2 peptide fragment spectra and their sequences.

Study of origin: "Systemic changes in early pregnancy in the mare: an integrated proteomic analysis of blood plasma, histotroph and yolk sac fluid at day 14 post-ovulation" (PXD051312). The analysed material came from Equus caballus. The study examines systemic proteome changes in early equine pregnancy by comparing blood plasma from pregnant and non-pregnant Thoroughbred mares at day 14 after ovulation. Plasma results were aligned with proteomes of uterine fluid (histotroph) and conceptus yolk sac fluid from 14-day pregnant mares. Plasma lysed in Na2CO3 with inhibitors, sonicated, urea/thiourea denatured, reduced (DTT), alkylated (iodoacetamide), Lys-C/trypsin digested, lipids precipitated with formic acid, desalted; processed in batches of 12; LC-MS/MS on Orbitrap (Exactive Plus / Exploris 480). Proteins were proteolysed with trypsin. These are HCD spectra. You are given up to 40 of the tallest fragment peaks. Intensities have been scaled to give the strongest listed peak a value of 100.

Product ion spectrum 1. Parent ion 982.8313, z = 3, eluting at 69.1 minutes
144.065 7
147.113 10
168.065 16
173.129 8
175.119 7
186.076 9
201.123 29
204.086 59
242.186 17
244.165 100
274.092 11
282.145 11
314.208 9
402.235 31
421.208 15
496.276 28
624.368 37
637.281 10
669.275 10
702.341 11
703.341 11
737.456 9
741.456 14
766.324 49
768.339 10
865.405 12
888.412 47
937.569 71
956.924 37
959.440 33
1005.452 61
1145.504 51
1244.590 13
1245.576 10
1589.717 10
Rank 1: SILKPTTPVPPPESEEVGEAGEGQDSAPK
How sure: 99%
Chemical formula: C127H204N32O48
Explained intensity: 68%
Protein: Tight junction protein 2 (TJP2, A0A3Q2HXA2)
Location: 1062-1090
Fragment ions: 147.113 [y1] | 173.129 [a2] | 201.123 [b2] | 242.186 [LK internal] | 244.165 [y2] | 314.208 [b3] | 402.235 [y4] | 421.208 [PPPE internal] | 496.276 [PTTPV internal] | 637.281 [PPPESE internal] | 669.275 [PPESEE internal] | 702.341 [y7] | 741.456 [b7] | 888.412 [y9] | 937.569 [b9] | 956.924 [y19 2+] | 959.440 [y10] | 1005.452 [y20 2+] | 1145.504 [y12]

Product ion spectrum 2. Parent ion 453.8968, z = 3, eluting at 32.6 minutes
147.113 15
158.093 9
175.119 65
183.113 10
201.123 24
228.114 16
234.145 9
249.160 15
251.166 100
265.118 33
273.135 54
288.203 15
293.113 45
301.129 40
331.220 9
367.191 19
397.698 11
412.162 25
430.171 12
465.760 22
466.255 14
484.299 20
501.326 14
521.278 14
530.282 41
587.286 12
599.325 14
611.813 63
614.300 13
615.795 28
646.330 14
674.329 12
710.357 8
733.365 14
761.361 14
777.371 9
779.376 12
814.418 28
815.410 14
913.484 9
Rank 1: KGPEVDSEWRR as its M+1 isotope
How sure: 99%
Chemical formula: C58H91N19O19
Explained intensity: 15%
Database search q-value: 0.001
Protein: Eukaryotic translation initiation factor 3 subunit A (EIF3A, A0A9L0TM71)
Location: 901-911
Fragment ions: 158.093 [y1-NH3] | 175.119 [y1] | 331.220 [y2] | 367.191 [y5 2+] | 587.286 [y9 2+] | 615.795 [y10 2+]